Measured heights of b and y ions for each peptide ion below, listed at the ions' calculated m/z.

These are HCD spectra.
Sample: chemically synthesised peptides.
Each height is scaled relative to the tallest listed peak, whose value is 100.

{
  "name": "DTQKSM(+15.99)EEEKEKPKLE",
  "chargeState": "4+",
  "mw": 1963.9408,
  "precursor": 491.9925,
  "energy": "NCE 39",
  "msms": [[486.292, 100, "y4+"], [148.060, 71, "y1+"], [261.145, 45, "y2+"], [217.082, 30, "b2+"], [614.387, 26, "y5+"], [743.430, 20, "y6+"], [746.864, 19, "y12++"], [389.239, 17, "y3+"], [436.266, 17, "y7++"], [500.787, 16, "y8++"], [629.830, 16, "y10++"], [540.943, 15, "y13+++"], [565.309, 11, "y9++"], [871.525, 11, "y7+"], [243.650, 8, "y4++"], [810.911, 8, "y13++"], [560.267, 7, "b5+"], [703.348, 7, "y11++"], [372.219, 4, "y6++"], [617.312, 4, "y15+++"], [1000.567, 4, "y8+"], [307.697, 3, "y5++"], [1129.610, 3, "y9+"], [473.235, 2, "b4+"], [1258.652, 2, "y10+"]]
}

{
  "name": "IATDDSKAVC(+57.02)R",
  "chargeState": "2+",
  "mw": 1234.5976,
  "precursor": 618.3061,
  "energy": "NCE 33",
  "msms": [[526.245, 100, "y9++"], [561.764, 98, "y10++"], [1051.484, 51, "y9+"], [505.255, 41, "y4+"], [185.128, 39, "b2+"], [720.382, 37, "y6+"], [950.436, 31, "y8+"], [835.409, 29, "y7+"], [475.722, 19, "y8++"], [418.208, 18, "y7++"], [633.350, 18, "y5+"], [1122.521, 15, "y10+"], [434.218, 14, "y3+"], [335.150, 12, "y2+"], [360.695, 11, "y6++"], [175.119, 8, "y1+"], [286.176, 5, "b3+"], [516.230, 4, "b5+"], [401.203, 3, "b4+"], [802.394, 3, "b8+"], [731.357, 2, "b7+"], [901.463, 2, "b9+"], [317.179, 1, "y5++"]]
}

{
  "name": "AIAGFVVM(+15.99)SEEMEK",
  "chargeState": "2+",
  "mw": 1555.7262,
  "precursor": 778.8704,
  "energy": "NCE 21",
  "msms": [[998.417, 100, "y8+"], [899.349, 75, "y7+"], [1097.485, 63, "y9+"], [559.324, 51, "b6+"], [686.810, 41, "y12++"], [460.255, 32, "b5+"], [658.392, 29, "b7+"], [1372.612, 19, "y12+"], [185.128, 18, "b2+"], [1301.575, 18, "y11+"], [256.166, 13, "b3+"], [1244.554, 12, "y10+"], [313.187, 11, "b4+"], [147.113, 4, "y1+"]]
}

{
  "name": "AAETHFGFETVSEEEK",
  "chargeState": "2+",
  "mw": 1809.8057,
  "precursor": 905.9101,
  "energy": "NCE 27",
  "msms": [[1154.521, 100, "y10+"], [1301.590, 83, "y11+"], [657.299, 67, "b6+"], [770.352, 67, "y13++"], [719.828, 58, "y12++"], [510.231, 50, "b5+"], [720.341, 50, "y6+"], [621.273, 42, "y5+"], [276.155, 25, "y2+"], [950.431, 25, "y8+"], [990.432, 25, "b9+"], [1190.548, 25, "b11+"], [1438.649, 25, "y12+"], [147.113, 17, "y1+"], [405.198, 17, "y3+"], [534.241, 17, "y4+"], [714.321, 17, "b7+"], [821.389, 17, "y7+"], [834.873, 17, "y14++"], [861.389, 17, "b8+"], [870.392, 17, "y15++"], [1097.500, 17, "y9+"], [1535.665, 17, "b14+"], [1664.708, 17, "b15+"], [1406.622, 8, "b13+"]]
}

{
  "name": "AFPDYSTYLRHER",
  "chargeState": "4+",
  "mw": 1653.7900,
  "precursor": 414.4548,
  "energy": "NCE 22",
  "msms": [[479.569, 100, "y11+++"], [670.323, 19, "y10++"], [612.810, 15, "y9++"], [487.762, 11, "y7++"], [531.278, 9, "y8++"], [219.113, 7, "b2+"], [437.238, 7, "y6++"], [355.706, 3, "y5++"], [528.592, 2, "y12+++"], [175.119, 1, "y1+"], [594.256, 1, "b5+"]]
}